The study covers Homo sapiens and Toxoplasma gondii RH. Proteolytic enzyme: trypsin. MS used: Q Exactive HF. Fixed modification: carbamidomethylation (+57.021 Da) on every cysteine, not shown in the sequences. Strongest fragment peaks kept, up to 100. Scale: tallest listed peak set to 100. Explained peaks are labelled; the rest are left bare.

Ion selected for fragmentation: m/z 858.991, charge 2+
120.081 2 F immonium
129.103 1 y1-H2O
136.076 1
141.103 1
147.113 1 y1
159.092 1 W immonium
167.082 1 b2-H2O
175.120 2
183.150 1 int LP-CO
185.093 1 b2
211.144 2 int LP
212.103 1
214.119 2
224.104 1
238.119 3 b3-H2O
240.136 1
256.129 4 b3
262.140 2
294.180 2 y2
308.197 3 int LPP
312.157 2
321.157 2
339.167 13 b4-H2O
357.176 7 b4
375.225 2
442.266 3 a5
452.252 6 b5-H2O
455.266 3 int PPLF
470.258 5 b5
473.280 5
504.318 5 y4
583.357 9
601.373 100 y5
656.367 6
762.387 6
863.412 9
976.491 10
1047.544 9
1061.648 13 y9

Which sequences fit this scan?
PSATLWSFILPPLFK
ID confidence: 0.99

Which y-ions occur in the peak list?
y1, y2, y4, y5 and y9.